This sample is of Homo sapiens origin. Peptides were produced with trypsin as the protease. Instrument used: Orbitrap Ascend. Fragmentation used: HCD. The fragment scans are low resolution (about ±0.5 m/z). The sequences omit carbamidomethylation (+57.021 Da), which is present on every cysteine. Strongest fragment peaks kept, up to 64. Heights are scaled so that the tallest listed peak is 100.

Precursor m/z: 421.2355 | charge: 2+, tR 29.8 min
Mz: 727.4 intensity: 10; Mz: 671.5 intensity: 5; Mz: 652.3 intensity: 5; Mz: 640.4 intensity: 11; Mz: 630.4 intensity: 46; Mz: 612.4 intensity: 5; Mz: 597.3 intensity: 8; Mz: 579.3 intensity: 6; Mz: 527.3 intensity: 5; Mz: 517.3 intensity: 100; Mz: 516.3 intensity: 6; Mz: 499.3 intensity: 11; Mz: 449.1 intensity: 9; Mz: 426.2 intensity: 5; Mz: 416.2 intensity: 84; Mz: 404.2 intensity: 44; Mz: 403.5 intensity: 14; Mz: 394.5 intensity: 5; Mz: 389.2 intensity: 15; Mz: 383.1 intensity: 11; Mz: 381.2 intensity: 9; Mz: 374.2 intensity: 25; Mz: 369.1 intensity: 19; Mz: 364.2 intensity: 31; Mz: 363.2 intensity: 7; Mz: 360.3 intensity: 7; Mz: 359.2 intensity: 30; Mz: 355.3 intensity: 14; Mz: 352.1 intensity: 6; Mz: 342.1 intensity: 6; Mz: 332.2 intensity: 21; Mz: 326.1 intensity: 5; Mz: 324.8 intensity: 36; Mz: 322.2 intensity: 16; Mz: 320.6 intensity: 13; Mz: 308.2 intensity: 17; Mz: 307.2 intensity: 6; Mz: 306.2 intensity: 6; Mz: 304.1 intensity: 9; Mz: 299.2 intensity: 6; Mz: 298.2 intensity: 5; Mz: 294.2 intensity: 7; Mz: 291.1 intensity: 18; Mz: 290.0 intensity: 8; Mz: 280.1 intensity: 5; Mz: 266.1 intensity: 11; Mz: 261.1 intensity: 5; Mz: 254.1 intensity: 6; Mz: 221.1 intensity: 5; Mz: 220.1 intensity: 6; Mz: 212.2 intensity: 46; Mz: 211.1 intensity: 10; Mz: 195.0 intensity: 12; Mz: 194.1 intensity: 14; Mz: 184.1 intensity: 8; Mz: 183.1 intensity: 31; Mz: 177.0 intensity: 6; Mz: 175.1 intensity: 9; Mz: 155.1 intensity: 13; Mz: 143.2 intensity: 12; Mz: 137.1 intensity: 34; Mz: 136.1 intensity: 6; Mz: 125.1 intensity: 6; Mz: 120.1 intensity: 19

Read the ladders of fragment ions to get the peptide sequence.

The precursor appears at m/z 421.2355 with charge 2+; its neutral mass is 840.456 Da.

The y series goes from the C-terminus, and its starting value is water plus a proton (19.018):
y 155.1: +136.1 = a stretch of undetermined residues
y 359.2: +204.1 = a gap, perhaps F + G, or G + M(+15.99)
y 416.2: +57.0 = G
y 517.3: +101.1 = T
y 630.4: +113.1 = L/I
y 727.4: +97.0 = P
From the end of the y ladder to the whole peptide (MH+): 114.1 = N

Partial sequence: NPLTG<204.1><136.1>. L = Leu or Ile.

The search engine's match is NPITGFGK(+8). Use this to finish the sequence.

FG weighs 204.090, for the gap of 204.1.
K(+8) weighs 136.109, for the gap of 136.1.
The whole peptide comes to 840.459 Da, against 840.456 measured.

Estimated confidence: confident
Fragment ions: y5 517.3; y4 416.2; y6 630.4; y2 or b2 212.2; y1-H2O 137.1; y7^2 364.2; y3 359.2; imm(F) 120.1; b3-NH3 308.2; b2-H2O or y2-H2O 194.1; y1 155.1; y5-H2O 499.3; y7 727.4; y3 M+1 360.3; y3-NH3 342.1; b4 426.2